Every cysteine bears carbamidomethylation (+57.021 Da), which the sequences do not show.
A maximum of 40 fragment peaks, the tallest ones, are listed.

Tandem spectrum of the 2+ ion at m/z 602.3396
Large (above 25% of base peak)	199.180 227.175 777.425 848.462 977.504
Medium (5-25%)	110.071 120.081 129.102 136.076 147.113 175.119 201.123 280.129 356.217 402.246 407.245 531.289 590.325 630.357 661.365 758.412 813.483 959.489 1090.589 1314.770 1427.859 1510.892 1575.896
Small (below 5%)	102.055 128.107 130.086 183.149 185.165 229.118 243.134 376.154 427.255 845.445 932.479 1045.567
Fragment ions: {"175.119": "y1+ +R", "402.246": "y3+ +QV", "531.289": "y4+ +E", "630.357": "y5+ +V", "777.425": "y6+ +F", "848.462": "y7+ +A", "977.504": "y8+ +E", "1090.589": "y9+ +I", "227.175": "b2+ +LI", "356.217": "b3+ +E", "427.255": "b4+ +A", "959.489": "y8-H2O+", "199.180": "a2+", "201.123": "VE-CO internal", "229.118": "VE internal", "243.134": "IE internal", "102.055": "immonium E", "120.081": "immonium F"}
Candidate: LIEAFVEQVR - 0.99
Modifications: none
Theoretical neutral mass: 1202.6659 Da
Matched intensity: 68%
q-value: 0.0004
Observed mass: 1202.665 Da
Stretches of unproven order: Q8-V9

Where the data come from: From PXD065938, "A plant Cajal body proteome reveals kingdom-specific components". The sample under study is from Nicotiana benthamiana. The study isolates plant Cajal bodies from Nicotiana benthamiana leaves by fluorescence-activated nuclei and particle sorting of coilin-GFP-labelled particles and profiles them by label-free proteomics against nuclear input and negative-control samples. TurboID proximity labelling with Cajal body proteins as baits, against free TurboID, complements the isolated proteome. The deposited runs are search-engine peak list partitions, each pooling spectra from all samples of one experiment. Conditions of this sample: material: leaf nuclear fractions and isolated Cajal bodies; extract: fluorescence-activated sorted nuclei and particles, crosslink reversed; method: label-free, Orbitrap Exploris 480, top20 HCD; pooled peak list. Proteolytic enzyme: trypsin. Multiply charged fragments may be listed at their singly charged m/z, since the data were charge-deconvoluted.